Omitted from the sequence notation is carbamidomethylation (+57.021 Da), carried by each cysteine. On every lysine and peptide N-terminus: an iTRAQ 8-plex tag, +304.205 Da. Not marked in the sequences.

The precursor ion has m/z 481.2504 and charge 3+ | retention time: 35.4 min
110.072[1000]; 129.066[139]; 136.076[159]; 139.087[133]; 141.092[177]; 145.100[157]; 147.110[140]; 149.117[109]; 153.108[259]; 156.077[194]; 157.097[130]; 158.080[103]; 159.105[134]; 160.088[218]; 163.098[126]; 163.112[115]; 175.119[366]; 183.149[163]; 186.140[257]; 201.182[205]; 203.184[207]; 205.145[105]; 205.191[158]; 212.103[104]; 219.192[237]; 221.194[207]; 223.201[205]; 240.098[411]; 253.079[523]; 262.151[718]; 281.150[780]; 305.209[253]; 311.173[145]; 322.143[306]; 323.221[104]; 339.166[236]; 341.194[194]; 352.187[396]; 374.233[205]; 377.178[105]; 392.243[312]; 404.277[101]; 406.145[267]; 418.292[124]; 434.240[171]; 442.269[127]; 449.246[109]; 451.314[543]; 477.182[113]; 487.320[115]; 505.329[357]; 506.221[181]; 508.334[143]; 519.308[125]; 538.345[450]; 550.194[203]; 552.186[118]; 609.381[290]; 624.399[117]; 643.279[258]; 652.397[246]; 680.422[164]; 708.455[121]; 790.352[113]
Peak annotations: y1 = 175.119, y2 = 262.151, y3 = 377.178, y4 = 506.221, y5 = 643.279, y5++ = 322.143, y6 = 790.352, b1 = 392.243, b2 = 505.329, b3 = 652.397, b2-H2O = 487.320, a3 = 624.399, imm H = 110.072
Peptide call: SLFFHEN[Deamidated]SR
Reliability: 0.99
PTMs: deamidation on N7 | Error: -0.7 ppm | Share of listed intensity explained: 28% | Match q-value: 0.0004 | From protein: Protein mesh (C7M84_003489, A0A423TMW9) | Precursor neutral mass: 1440.729 Da | Residues whose order the peaks leave open: none

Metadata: Source species: Penaeus vannamei. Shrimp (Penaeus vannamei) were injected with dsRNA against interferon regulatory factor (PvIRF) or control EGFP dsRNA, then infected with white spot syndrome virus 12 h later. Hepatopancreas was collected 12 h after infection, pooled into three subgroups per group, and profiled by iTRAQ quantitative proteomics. The sample: material: hepatopancreas; treatment: white spot syndrome virus infection; time: 12 h post infection. Protein digestion was performed with trypsin. Note that the instrument was Q Exactive HF.